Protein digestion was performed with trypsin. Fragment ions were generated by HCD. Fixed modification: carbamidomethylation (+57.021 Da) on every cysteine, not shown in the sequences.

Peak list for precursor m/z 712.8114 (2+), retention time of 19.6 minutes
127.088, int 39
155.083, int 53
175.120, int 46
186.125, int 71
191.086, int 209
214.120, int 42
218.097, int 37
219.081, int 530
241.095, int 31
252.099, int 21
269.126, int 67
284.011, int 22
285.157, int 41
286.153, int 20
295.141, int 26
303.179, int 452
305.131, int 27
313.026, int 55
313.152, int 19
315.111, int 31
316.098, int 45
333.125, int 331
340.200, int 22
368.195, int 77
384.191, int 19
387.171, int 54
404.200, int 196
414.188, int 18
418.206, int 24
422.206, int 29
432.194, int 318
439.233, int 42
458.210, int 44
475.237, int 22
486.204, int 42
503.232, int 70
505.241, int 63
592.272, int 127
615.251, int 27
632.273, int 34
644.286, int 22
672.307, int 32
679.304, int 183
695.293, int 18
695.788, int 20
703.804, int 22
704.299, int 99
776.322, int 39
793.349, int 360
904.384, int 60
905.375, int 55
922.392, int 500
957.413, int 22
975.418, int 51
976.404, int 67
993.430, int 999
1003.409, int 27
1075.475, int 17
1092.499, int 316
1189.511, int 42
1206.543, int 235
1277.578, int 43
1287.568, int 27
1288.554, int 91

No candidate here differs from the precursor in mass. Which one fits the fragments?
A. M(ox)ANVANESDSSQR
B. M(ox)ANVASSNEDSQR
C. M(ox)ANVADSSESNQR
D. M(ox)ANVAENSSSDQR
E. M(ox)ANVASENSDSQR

D, i.e. M(ox)ANVAENSSSDQR.

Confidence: 0.99
Assignments: 155.083 [b2-CH4SO]; 175.120 [y1]; 186.125 [internal-NV-CO]; 191.086 [a2]; 214.120 [internal-NV]; 219.081 [b2]; 269.126 [b3-CH4SO]; 285.157 [internal-ANV]; 286.153 [y2-NH3]; 303.179 [y2]; 305.131 [a3]; 315.111 [b3-H2O]; 316.098 [b3-NH3]; 333.125 [b3]; 368.195 [b4-CH4SO]; 404.200 [a4]; 418.206 [y3]; 432.194 [b4]; 439.233 [b5-CH4SO]; 475.237 [a5]; 486.204 [b5-NH3]; 503.232 [b5]; 505.241 [y4]; 592.272 [y5]; 615.251 [b6-NH3]; 632.273 [b6]; 679.304 [y6]; 703.804 [precursor-H2O^2+]; 704.299 [precursor-NH3^2+]; 776.322 [y7-NH3]; 793.349 [y7]; 904.384 [y8-H2O]; 922.392 [y8]; 975.418 [y9-H2O]; 976.404 [y9-NH3]; 993.430 [y9]; 1075.475 [y10-NH3]; 1092.499 [y10]; 1189.511 [y11-NH3]; 1206.543 [y11]; 1277.578 [y12]